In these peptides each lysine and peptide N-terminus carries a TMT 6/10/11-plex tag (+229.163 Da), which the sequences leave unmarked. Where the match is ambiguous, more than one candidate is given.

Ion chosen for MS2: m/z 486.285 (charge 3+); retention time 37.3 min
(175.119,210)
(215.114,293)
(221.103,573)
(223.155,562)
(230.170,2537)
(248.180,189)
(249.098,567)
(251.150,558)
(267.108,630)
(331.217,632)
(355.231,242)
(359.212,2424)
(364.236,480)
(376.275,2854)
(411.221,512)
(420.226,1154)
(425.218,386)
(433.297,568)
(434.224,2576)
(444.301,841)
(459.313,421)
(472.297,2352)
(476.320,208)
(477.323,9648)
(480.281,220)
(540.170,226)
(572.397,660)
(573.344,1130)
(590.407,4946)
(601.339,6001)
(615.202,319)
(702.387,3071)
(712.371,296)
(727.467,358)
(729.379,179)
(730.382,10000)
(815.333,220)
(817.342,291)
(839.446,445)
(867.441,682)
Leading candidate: EIEEHLTK (very high)
Monoisotopic mass: 1455.8339 Da
Share of listed intensity explained: 92%
Bond coverage: 7 of 7
Source protein: Proteasome subunit alpha type-6 (Prosalpha1, Q9XZJ4)
Protein positions: 232-239
Species: Drosophila melanogaster
Order not shown by the fragments: none
Ion assignments: 730.382 b(4), 477.323 y(2), 601.339 b(3), 590.407 y(3), 702.387 a(4), 376.275 y(1), 434.224 b(5)^2, 230.170 tag ion, 359.212 b(1), 472.297 b(2), 573.344 a(3), 444.301 a(2), 867.441 b(5), 572.397 y(3)-H2O, 331.217 a(1), 267.108 int. EH, 249.098 int. EH-H2O, 223.155 int. HL-CO, 251.150 int. HL, 364.236 y(4)^2, 839.446 a(5), 459.313 y(2)-H2O, 425.218 b(5)-H2O^2, 727.467 y(4), 712.371 b(4)-H2O, 355.231 y(4)-H2O^2, 480.281 p-H2O^3

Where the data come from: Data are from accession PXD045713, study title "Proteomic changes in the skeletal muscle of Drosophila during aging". Sample species: Drosophila melanogaster. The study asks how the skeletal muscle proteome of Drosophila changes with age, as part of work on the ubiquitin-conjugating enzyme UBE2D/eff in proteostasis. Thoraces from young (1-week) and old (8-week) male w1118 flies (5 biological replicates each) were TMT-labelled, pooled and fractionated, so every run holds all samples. Conditions of this sample: run type: fraction series; strain: w1118; material: thorax (skeletal muscle), male; mixed conditions: age 1 week and 8 weeks; fraction: 4. The proteins underwent trypsin digestion. Precursors were fragmented using HCD; instrument: Orbitrap Fusion.